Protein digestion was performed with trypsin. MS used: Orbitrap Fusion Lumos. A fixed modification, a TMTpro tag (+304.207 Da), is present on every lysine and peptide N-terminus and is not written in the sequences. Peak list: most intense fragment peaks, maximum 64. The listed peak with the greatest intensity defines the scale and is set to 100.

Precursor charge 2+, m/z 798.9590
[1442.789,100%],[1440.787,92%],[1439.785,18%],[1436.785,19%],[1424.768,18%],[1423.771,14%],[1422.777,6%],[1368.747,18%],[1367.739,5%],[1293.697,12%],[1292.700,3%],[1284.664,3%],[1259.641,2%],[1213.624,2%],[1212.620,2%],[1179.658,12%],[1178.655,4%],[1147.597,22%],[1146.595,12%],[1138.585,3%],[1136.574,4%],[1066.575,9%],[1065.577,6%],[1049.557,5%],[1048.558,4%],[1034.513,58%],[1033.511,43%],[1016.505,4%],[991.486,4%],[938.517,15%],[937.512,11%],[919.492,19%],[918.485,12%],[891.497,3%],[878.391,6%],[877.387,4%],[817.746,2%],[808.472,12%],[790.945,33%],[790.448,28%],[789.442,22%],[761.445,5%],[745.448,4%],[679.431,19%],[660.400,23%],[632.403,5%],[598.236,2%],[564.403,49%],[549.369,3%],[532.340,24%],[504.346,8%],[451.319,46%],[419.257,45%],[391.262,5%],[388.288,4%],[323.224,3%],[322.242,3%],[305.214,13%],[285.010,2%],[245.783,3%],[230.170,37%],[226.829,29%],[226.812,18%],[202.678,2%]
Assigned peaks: y1 +K (451.319) | y2 +I (564.403) | y3 +D (679.431) | y4 +E (808.472) | y5 +E (937.512) | y6 +Q (1065.577) | y7 +L (1178.655) | b1 +N (419.257) | b2 +L (532.340) | b3 +Q (660.400) | b4 +E (789.442) | b5 +E (918.485) | b6 +D (1033.511) | b7 +I (1146.595) | a1 (391.262) | a2 (504.346) | a3 (632.403) | a4 (761.445) | precursor-NH3 2+ (790.448) | cleaved tag (305.214) | precursor-NH3 2+ isotope (790.945)
Match: NLQEEDIK [confident, 99%]
Mods: only the fixed ones
Precursor mass error: +1.2 ppm
Matched intensity: 41%
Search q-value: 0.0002
Precursor neutral mass: 1595.903 Da